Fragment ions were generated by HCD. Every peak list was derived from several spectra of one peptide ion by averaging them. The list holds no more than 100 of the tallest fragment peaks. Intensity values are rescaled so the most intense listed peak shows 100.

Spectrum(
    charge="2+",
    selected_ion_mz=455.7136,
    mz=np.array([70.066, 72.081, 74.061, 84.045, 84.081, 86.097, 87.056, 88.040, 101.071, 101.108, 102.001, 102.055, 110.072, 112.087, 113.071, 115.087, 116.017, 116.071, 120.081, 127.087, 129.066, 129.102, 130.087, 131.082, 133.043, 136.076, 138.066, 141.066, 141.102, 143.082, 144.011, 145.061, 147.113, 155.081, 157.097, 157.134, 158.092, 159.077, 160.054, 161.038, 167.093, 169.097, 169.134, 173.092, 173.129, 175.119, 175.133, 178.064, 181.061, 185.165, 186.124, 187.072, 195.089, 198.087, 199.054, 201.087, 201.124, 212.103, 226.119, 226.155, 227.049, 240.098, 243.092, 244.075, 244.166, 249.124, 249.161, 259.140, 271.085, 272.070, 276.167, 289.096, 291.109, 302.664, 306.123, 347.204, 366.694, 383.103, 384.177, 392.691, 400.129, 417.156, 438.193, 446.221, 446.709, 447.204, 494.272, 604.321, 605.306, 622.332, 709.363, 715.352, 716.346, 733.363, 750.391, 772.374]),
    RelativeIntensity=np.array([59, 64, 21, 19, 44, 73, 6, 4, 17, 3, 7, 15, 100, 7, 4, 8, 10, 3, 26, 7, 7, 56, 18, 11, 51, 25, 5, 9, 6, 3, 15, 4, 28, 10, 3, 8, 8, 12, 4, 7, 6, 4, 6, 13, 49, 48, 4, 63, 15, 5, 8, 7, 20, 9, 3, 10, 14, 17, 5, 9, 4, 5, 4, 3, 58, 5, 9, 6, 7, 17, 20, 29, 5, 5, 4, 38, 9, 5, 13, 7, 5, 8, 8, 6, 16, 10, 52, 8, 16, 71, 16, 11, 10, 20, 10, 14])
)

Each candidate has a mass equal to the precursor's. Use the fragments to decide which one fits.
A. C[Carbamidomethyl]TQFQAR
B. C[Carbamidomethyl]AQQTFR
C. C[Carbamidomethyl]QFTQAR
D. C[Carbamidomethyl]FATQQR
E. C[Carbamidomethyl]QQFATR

E - C[Carbamidomethyl]QQFATR. Per candidate, the matched b and y ions number 2 for A, 2 for B, 4 for C, 2 for D and 8 for E.

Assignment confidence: 99%
What each peak is: 74.06 [imm T], 84.05 [imm Q-NH3], 101.07 [imm Q], 112.09 [imm R-NH3], 120.08 [imm F], 133.04 [a1], 158.09 [y1-NH3], 175.12 [y1], 259.14 [y2-NH3], 271.09 [b2-H2O], 272.07 [b2-NH3], 276.17 [y2], 289.10 [b2], 302.66 [y5-H2O^2], 347.20 [y3], 366.69 [y6-H2O^2], 400.13 [b3-NH3], 417.16 [b3], 446.71 [p-H2O^2], 447.20 [p-NH3^2], 494.27 [y4], 604.32 [y5-H2O], 605.31 [y5-NH3], 622.33 [y5], 733.36 [y6-NH3], 750.39 [y6]